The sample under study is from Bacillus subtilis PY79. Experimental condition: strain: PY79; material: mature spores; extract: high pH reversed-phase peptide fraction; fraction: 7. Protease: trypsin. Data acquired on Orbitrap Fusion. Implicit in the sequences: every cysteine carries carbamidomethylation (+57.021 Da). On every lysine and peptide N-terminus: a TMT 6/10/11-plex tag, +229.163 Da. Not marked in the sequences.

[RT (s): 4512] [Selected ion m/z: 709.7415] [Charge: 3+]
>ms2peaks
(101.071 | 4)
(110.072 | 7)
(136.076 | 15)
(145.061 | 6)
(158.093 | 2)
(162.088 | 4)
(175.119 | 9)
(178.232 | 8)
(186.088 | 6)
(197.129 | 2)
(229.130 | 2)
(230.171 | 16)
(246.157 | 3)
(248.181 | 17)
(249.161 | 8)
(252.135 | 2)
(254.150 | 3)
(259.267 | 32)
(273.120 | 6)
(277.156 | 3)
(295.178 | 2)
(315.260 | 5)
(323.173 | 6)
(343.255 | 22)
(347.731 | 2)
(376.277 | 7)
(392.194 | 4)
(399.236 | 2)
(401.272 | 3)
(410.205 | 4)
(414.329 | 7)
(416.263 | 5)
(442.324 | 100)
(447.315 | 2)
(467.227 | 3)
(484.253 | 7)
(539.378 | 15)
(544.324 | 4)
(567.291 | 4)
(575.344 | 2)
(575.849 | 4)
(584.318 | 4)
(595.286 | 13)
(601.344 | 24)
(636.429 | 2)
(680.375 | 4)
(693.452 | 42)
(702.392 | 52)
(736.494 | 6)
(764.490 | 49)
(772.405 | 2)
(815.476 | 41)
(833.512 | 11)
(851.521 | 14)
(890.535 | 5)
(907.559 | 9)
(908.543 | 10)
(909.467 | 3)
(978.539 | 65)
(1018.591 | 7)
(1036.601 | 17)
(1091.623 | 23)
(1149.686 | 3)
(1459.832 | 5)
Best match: LVPPGASGQLYITGQGLAR
Match confidence: about even
Could also be: IVPPGASGQLYITGQGLAR, about even
Leucine and isoleucine cannot be told apart here.
Neutral mass: 2126.203 Da
Fragment annotation for the leading candidate:
  442.324 b2
  978.539 y9
  702.392 y7
  764.490 b6
  693.452 b5
  815.476 y8
  601.344 y6
  1091.623 y10
  343.255 b1
  1036.601 b9
  230.171 tag ion
  136.076 immonium Y
  539.378 b3
  851.521 b7
  833.512 b7-H2O
  908.543 b8
  175.119 y1
  249.161 int LY-CO
  1018.591 b9-H2O
  414.329 a2
  145.061 int SG
  186.088 int GQ
  323.173 int PPGA
  736.494 a6
  273.120 int SGQ
  416.263 y4
  315.260 a1
  890.535 b8-H2O
  544.324 y5
  101.071 immonium Q
  584.318 y6-NH3
  410.205 int PPGAS
  1149.686 b10
  467.227 int PPGASG
  246.157 y2
  277.156 int LY
  399.236 y4-NH3
  197.129 int VP
  158.093 y1-NH3
  229.130 y2-NH3
  252.135 int PPG
  636.429 b4